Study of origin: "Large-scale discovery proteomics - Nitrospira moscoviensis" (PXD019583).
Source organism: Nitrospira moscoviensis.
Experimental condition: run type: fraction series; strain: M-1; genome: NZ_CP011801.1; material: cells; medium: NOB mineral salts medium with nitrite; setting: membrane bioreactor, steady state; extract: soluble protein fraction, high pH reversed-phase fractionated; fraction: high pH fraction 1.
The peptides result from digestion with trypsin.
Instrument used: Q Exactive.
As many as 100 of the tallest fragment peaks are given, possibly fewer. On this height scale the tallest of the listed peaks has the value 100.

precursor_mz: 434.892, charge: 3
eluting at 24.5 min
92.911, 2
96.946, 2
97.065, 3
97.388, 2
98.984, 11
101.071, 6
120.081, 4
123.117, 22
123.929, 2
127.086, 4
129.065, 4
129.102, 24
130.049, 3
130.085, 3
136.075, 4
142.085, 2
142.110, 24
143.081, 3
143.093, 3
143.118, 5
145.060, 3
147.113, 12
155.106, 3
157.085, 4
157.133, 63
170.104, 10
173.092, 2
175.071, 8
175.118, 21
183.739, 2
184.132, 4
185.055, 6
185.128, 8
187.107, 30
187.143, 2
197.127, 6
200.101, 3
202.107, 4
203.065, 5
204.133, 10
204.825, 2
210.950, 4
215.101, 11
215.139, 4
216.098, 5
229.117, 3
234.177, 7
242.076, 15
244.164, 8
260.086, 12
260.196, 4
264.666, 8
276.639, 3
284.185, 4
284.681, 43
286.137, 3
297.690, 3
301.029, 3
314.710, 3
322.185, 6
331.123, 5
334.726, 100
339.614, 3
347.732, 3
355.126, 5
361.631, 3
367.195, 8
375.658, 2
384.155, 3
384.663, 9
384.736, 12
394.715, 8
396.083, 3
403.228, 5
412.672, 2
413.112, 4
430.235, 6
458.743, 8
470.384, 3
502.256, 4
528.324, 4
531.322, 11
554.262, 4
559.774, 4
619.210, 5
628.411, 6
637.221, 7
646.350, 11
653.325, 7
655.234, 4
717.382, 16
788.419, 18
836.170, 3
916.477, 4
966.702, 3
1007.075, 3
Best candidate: AIDSGAAADKLDR
Chance of being right: 99%
Next best: n/a
PTMs: none | Chemical formula: C53H91N17O21 | Protein match: Anthranilate phosphoribosyltransferase (trpD, A0A0K2GCM4) | Order not fixed by the main ion series: A1-I2, L11-D12
Peaks accounted for: a2 at 157.133; y1 at 175.118; b2 at 185.128; internal GAA at 200.101; internal SGA at 216.098; internal DSG-H2O at 242.076; internal DSG at 260.086; internal DSGA at 331.123; y7(2+) at 394.715; y3 at 403.228; y8(2+) at 430.235; y9(2+) at 458.743; y10(2+) at 502.256; y4 at 531.322; y11(2+) at 559.774; y5 at 646.350; y6 at 717.382; y7 at 788.419; y9 at 916.477